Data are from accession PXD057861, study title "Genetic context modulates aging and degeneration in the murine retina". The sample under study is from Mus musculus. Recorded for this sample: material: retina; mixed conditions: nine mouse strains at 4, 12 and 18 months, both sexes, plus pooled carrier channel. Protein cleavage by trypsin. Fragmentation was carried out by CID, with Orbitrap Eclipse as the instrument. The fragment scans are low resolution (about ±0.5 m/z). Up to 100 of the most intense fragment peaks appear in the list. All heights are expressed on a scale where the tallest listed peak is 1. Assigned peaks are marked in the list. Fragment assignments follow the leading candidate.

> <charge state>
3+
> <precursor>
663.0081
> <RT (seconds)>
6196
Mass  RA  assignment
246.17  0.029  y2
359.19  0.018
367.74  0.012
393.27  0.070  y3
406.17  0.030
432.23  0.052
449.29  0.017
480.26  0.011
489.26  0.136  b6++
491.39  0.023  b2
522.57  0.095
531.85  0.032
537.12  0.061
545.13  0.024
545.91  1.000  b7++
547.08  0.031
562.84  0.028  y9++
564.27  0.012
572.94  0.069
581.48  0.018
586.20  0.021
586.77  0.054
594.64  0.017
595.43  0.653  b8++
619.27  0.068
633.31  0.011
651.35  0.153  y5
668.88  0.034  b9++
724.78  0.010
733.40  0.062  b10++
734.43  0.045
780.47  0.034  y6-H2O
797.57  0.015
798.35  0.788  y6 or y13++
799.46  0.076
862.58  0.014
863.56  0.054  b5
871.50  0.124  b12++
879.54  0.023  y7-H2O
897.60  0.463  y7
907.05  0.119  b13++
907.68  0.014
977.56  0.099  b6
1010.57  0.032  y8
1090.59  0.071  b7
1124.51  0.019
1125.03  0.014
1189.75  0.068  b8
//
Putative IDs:
  (+304.21)-SVQDENLVFEEFAR (prob. 0.99)
PTMs: a TMTpro tag on the N-terminus
Formula: C82[13C]7H136N20[15N]2O29
Calculated monoisotopic mass: 1986.0019 Da
Error: +0.3 ppm
Species: Mus musculus
Specificity: one end was not made by the enzyme